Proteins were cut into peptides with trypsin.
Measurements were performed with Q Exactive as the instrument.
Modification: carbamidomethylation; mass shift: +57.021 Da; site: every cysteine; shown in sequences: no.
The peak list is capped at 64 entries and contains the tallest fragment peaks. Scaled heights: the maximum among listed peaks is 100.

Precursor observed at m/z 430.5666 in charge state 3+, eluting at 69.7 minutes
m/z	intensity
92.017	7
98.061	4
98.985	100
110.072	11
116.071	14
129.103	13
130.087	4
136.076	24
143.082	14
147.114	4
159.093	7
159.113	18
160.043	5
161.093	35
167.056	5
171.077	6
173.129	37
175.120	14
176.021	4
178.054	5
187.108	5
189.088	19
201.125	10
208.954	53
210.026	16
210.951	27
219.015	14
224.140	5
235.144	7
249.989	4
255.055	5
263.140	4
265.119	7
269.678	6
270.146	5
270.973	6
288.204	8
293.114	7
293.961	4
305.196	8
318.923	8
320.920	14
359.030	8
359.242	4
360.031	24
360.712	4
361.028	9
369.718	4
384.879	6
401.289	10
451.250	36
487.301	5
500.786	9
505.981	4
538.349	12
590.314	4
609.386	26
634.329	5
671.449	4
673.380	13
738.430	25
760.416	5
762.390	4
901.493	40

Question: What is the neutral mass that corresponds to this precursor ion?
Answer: That works out to 1288.678 Da: (m/z − 1.00728) × 3.

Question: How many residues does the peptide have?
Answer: 11 residues.

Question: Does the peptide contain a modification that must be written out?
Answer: Modifications to report: none.

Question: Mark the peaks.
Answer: 175.120 = y1 +R, 288.204 = y2 +L, 401.289 = y3 +I, 538.349 = y4 +H, 269.678 = y4^2, 609.386 = y5 +A, 305.196 = y5^2, 738.430 = y6 +E, 369.718 = y6^2, 901.493 = y7 +Y, 451.250 = y7^2, 500.786 = y8^2 +V, 189.088 = b2 +TS, 360.712 = y6-H2O^2, 171.077 = b2-H2O, 161.093 = a2, 110.072 = imm H, 136.076 = imm Y

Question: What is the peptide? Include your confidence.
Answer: TSTVYEAHILR (confidence 0.99)

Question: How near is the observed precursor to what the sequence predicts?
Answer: m/z (calc) = 430.5665; error = +0.3 ppm.

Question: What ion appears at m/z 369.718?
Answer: At m/z 369.718 the ion is y6^2, which denotes the last 6 residues (EAHILR), charge 2+.